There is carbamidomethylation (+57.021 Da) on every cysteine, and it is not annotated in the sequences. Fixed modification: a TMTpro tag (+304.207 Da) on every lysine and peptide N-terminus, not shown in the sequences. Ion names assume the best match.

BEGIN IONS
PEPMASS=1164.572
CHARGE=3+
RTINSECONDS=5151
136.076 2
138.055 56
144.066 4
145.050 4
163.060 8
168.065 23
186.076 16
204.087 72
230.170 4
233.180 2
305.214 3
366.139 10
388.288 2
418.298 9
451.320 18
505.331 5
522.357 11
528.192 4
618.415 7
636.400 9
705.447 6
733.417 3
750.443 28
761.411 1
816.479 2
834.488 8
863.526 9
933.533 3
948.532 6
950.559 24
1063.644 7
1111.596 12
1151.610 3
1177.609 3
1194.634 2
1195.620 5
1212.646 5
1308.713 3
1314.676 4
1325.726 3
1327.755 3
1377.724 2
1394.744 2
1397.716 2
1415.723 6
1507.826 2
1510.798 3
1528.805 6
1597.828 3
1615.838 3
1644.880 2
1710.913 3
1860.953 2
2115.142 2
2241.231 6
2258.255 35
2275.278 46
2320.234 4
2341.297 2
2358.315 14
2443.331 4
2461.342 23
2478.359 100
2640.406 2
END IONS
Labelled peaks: y(1) +K = 451.320 | y(2) +A = 522.357 | y(3) +N = 636.400 | y(4) +N = 750.443 | y(5) +I = 863.526 | y(6) +S = 950.559 | y(7) +L = 1063.644 | y(9) +YT = 1327.755 | b(1) +L = 418.298 | b(2) +S = 505.331 | b(3) +L = 618.415 | b(4) +S = 705.447 | b(5) +E = 834.488 | b(6) +N = 948.532 | b(7) +Y = 1111.596 | b(8) +T = 1212.646 | b(9) +L = 1325.726 | y(4)-17 = 733.417 | y(6)-17 = 933.533 | b(5)-18 = 816.479 | b(8)-18 = 1194.634 | b(8)-17 = 1195.620 | b(10)-18 = 1394.744 | b(11)-18 = 1507.826 | ox HexNAc fragment = 138.055 | ox HexNAc fragment = 144.066 | ox HexNAc-2H2O = 168.065 | ox HexNAc-H2O = 186.076 | ox HexNAc = 204.087 | ox HexHexNAc = 366.139 | ox Hex2HexNAc = 528.192 | Y0 = 2275.278 | Y1 = 2478.359 | imm Y = 136.076 | whole tag = 305.214
Sequences that fit:
1. LSLSEN(HexNAc2Hex5)YTLSINNAK (prob. 90%)
Chemical formula: C134[13C]14H245N23[15N]4O67; Monoisotopic mass: 3490.6945 Da; Explained intensity: 77%; Bonds covered: 14 of 14; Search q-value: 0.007; Observed mass: 3490.694 Da; Order not shown by the fragments: none

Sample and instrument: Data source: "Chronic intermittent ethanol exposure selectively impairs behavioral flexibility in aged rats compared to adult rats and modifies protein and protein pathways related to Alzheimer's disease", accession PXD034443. Species of origin: Rattus norvegicus. Sample conditions: material: hippocampus; time: young adult (8 weeks old at start); tmt mix: ethanol gavage and water gavage rats; fraction: 8. Enzyme: trypsin. MS/MS acquired on Q Exactive HF.